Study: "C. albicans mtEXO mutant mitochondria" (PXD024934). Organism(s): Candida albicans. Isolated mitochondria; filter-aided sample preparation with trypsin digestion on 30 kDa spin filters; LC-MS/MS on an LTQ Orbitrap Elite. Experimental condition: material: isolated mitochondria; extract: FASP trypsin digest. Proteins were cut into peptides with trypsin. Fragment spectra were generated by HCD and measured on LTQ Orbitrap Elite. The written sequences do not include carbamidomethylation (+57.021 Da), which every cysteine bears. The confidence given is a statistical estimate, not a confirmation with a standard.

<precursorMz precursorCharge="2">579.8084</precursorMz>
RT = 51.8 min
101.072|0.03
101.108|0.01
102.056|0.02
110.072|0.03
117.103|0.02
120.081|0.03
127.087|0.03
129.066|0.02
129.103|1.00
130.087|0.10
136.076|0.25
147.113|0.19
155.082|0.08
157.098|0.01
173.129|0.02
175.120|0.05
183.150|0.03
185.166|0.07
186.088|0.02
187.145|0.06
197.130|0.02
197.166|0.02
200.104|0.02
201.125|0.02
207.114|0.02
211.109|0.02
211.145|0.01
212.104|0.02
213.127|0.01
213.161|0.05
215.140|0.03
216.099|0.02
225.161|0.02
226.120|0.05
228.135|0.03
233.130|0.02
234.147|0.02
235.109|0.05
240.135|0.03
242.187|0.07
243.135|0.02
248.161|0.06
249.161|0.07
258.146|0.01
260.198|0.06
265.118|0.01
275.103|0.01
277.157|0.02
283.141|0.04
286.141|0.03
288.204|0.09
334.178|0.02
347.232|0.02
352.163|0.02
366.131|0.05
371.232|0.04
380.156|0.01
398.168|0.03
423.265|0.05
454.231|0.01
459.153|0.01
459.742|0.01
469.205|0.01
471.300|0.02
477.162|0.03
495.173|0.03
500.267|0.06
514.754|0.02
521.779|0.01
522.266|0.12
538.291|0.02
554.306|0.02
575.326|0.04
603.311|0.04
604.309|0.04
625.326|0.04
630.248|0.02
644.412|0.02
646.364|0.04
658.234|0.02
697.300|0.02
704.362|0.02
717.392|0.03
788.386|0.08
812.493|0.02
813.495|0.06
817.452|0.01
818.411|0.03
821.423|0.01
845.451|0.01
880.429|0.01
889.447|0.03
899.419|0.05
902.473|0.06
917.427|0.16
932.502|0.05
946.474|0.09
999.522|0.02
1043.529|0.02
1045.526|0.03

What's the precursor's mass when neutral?
Take the m/z, subtract 1.00728, multiply what remains by 2, and you get 1157.602 Da.

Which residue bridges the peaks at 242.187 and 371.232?
Measured gap 129.045 versus residue mass 129.043: a match to glutamate (E).

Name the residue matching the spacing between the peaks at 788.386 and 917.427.
Taking the difference yields 129.041, in agreement with glutamate (E), residue mass 129.043.

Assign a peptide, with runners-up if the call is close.
LKEYSDYLK (firm, 99%)

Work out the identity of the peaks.
y1 147.113
y2 260.198
y3 423.265
y4 538.291
y5 625.326
y6 788.386
y7 917.427
y8 1045.526
b2 242.187
b3 371.232
b7 899.419
y1-18 129.103
y1-17 130.087
y8-17^2 514.754
b2-17 225.161
b5-18 603.311
int. YSD 366.131
int. EYSD 495.173
imm(K) 101.108
imm(E) 102.056
imm(Y) 136.076